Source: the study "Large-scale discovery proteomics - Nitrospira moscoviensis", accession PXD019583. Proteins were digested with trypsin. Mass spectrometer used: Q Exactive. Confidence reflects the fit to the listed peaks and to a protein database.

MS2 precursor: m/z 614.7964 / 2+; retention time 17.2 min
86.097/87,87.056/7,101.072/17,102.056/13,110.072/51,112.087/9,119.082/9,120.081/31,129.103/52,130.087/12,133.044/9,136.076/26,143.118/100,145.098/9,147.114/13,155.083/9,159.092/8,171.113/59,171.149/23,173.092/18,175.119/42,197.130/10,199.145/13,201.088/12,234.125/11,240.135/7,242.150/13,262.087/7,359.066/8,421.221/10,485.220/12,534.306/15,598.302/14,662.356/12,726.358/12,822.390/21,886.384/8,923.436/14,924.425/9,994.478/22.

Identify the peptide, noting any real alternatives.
{"GIATC(cam)QLYM(ox)R": "99%"}

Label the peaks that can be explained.
y1	175.119
y3	485.220
y4	598.302
y5	726.358
y6	886.384
b2	171.113
b3	242.150
y3-CH4SO	421.221
y4-CH4SO	534.306
y6-CH4SO	822.390
y7-CH4SO	923.436
y8-CH4SO	994.478
a2	143.118
int(AT-CO)	145.098
int(AT-H2O)	155.083
int(AT)	173.092
int(TC(cam))	262.087
Imm-L/I	86.097
Imm-Q	101.072
Imm-R-NH3	112.087
Imm-C(cam)	133.044
Imm-Y	136.076

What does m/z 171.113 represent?
The ion b2 gives the peak at m/z 171.113; it corresponds to the first 2 residues (GI), charge 1+.

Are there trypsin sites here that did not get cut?
None were missed.

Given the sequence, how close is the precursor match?
Since the calculated m/z is 614.7943, the error works out to +3.4 ppm.

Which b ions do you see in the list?
b2 and b3.